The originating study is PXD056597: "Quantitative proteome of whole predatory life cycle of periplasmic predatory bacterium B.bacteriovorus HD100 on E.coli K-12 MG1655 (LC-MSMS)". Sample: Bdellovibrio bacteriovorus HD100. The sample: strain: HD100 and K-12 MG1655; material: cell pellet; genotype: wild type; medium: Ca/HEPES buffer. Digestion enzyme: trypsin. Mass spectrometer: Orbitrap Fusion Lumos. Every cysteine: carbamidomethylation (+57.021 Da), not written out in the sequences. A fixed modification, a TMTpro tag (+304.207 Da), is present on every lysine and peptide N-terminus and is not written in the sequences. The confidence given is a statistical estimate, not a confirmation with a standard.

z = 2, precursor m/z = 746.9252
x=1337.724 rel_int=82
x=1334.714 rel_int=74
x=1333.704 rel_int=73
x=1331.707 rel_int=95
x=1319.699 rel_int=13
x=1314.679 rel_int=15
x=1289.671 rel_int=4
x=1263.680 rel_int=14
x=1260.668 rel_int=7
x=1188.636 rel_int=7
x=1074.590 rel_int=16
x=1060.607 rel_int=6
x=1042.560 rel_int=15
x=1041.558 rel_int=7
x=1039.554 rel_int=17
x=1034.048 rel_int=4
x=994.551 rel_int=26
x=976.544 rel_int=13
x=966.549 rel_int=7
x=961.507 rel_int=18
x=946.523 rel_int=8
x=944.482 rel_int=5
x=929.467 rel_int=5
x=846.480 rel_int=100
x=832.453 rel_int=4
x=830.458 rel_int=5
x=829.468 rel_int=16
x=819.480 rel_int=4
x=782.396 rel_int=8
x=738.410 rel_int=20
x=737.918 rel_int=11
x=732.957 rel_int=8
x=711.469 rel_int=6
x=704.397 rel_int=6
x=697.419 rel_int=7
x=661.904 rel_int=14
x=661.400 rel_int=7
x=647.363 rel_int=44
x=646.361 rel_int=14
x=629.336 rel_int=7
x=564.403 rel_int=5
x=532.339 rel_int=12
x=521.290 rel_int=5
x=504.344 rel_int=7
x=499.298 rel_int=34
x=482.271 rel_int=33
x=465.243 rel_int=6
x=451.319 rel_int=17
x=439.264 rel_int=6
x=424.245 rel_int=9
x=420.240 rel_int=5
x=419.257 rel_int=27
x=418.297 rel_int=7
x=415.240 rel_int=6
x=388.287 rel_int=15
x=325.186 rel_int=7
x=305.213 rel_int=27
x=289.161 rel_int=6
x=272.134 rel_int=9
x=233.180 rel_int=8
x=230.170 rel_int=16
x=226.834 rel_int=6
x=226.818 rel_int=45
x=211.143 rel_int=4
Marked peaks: y2 +NR = 289.161 | y4 +PL = 499.298 | y5 +F = 646.361 | y7 +VT = 846.480 | y8 +D = 961.507 | y9 +L = 1074.590 | b1 +N = 419.257 | b2 +L = 532.339 | b3 +D = 647.363 | b6 +VTF = 994.551 | y2-NH3 = 272.134 | y4-NH3 = 482.271 | y5-NH3 = 629.336 | y8-NH3 = 944.482 | b5-H2O = 829.468 | b5-NH3 = 830.458 | b6-H2O = 976.544 | a2 = 504.344 | a6 = 966.549 | precursor-H2O 2+ = 737.918 | precursor-NH3 2+ = 738.410 | int PLN = 325.186 | tag ion = 305.213
Peptide candidates:
* NLDVTFPLNR [99%]
Molecular formula: C61[13C]7H110N16[15N]2O19 | Calculated monoisotopic mass: 1491.8370 Da | Intensity explained: 41% | Bonds covered: 6 of 9 | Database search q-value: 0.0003 | Taxon: Bdellovibrio bacteriovorus